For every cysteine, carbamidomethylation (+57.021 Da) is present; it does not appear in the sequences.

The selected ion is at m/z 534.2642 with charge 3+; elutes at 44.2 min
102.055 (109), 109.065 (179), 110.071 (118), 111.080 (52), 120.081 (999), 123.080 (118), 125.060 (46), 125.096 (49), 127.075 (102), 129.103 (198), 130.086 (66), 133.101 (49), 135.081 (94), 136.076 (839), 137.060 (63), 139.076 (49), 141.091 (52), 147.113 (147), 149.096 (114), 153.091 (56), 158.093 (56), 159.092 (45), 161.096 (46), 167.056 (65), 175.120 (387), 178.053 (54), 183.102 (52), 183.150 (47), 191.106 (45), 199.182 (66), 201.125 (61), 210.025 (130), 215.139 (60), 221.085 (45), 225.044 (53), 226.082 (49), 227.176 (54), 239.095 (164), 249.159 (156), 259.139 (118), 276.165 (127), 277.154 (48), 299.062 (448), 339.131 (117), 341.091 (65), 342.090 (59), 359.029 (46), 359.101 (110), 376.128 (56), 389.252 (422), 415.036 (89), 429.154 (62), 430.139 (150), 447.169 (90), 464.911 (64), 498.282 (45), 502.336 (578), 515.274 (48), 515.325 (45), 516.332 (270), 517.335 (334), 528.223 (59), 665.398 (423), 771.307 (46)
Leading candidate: QSCAVENFYILTR
ID confidence: 99%
Mods: only the fixed ones | Chemical formula: C70H109N19O22S | Precursor error: -0.5 ppm | Share of listed intensity explained: 55% | Bond coverage: 7 of 12 | Taxon: Homo sapiens
Labelled peaks:
mz,ion
102.055,imm. E
120.081,imm. F
136.076,imm. Y
158.093,y1-NH3
175.120,y1
199.182,internal IL-CO
215.139,internal LT
227.176,internal IL
249.159,internal YI-CO
259.139,y2-NH3
276.165,y2
277.154,internal YI
359.101,b3-NH3
376.128,b3
389.252,y3
429.154,b4-H2O
430.139,b4-NH3
447.169,b4
502.336,y4
528.223,b5-H2O
665.398,y5
771.307,b7-H2O

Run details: Sampled organism(s): Homo sapiens. Sample conditions: material: ejaculated spermatozoa. Enzyme used for proteolysis: trypsin. Peptides were fragmented with HCD.